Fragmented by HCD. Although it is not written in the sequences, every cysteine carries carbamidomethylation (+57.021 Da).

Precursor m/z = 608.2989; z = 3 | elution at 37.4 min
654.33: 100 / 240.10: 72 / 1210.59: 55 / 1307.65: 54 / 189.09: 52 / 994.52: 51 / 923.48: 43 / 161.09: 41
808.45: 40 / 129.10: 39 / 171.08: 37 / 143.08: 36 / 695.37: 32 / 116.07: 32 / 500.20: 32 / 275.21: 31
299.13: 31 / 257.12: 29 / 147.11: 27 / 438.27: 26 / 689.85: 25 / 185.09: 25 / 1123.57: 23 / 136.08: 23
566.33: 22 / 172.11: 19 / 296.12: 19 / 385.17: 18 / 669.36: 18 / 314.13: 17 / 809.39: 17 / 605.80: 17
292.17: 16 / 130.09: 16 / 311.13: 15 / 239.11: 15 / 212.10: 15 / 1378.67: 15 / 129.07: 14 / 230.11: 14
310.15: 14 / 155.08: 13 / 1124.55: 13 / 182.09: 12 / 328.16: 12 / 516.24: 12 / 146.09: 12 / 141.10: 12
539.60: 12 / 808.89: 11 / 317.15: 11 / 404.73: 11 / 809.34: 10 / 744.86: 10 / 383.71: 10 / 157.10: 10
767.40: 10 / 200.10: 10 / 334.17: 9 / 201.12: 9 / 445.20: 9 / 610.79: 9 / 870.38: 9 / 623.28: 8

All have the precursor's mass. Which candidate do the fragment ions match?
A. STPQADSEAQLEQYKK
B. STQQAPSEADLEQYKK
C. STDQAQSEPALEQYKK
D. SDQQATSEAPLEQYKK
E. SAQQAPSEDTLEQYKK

Which one? B, STQQAPSEADLEQYKK.

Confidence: 0.99
Assignments: y1-H2O at 129.10; y1-NH3 at 130.09; Imm-Y at 136.08; y1 at 147.11; internal PS-CO at 157.10; a2 at 161.09; b2-H2O at 171.08; internal QA-CO at 172.11; internal PS at 185.09; b2 at 189.09; internal QA at 200.10; internal TQ-H2O at 212.10; internal TQ at 230.11; internal QQ at 257.12; y2 at 275.21; internal YK at 292.17; internal PSE-H2O at 296.12; b3-H2O at 299.13; internal PSE at 314.13; b3 at 317.15; internal QQA at 328.16; internal APSE at 385.17; y6 2+ at 404.73; y3 at 438.27; b4 at 445.20; internal PSEAD at 500.20; b5 at 516.24; y4 at 566.33; y10 2+ at 605.80; y11 2+ at 654.33; y12 2+ at 689.85; y5 at 695.37; y6 at 808.45; y14-H2O 2+ at 808.89; y14-NH3 2+ at 809.39; y7 at 923.48; y8 at 994.52; y9 at 1123.57; y10 at 1210.59; y11 at 1307.65